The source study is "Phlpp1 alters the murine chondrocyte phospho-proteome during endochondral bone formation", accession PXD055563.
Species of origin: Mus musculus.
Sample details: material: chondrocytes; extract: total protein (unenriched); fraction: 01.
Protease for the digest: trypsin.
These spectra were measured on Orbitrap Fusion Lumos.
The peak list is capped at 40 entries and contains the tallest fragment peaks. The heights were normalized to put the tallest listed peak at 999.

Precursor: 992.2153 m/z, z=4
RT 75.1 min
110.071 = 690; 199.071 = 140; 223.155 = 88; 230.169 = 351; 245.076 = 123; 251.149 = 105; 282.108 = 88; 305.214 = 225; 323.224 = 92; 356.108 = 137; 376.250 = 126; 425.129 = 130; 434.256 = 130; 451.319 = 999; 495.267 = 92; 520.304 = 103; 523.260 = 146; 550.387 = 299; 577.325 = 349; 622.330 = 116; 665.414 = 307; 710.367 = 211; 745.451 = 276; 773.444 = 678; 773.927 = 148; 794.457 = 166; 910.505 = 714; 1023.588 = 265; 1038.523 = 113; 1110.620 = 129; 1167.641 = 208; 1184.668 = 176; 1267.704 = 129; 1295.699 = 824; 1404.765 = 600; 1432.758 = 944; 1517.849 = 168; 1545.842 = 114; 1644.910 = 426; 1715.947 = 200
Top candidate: [TMTpro]-C[Trioxidation]GSGPVHISGQHLVAVEEDAESEDEDEEDVK[TMTpro] 25%
Measured neutral mass: 3964.832 Da
Peaks accounted for:
- 110.071: Imm-H
- 305.214: cleaved tag
- 451.319: y1+
- 550.387: y2+
- 665.414: y3+
- 794.457: y4+
- 1038.523: y6+